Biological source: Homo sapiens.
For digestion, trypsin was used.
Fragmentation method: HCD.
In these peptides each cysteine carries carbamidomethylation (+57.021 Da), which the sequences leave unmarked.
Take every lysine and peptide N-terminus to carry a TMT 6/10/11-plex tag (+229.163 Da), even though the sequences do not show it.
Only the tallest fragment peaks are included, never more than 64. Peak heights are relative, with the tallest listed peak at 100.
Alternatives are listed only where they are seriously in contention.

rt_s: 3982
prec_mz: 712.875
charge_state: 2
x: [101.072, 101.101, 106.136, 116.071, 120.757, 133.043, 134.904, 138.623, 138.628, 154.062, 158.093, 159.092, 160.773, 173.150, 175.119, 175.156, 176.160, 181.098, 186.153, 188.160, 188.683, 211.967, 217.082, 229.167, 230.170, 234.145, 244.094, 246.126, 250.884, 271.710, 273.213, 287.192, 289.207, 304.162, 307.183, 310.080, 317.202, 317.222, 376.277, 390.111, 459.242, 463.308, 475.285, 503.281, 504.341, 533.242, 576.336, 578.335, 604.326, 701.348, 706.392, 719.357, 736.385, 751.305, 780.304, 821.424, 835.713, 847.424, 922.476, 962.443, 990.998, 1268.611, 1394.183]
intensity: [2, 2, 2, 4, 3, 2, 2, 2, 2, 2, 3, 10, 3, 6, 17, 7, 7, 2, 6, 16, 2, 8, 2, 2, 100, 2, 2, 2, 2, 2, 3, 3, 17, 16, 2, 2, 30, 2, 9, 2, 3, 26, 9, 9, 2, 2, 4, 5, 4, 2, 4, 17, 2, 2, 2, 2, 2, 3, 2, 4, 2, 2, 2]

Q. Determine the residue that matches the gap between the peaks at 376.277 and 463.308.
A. It works out to 87.031, which fits serine (S) (residue mass 87.032).

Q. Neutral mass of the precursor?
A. The value is 1423.735 Da, the product of (m/z − 1.00728) and 2.

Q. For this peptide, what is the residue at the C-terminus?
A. K, lysine.

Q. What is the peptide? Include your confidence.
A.
1) SWTDQDSK: 0.99

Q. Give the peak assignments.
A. imm(Q) 101.072 | imm(W) 159.092 | whole tag 230.170 | a1+ 289.207 | b1+ 317.202 | y1+ 376.277 | y2+ 463.308 | a2+ 475.285 | b2+ 503.281 | a3+ 576.336 | y3+ 578.335 | b3+ 604.326 | b4-H2O+ 701.348 | y4+ 706.392 | b4+ 719.357 | y5+ 821.424 | b5+ 847.424 | y6+ 922.476 | b6+ 962.443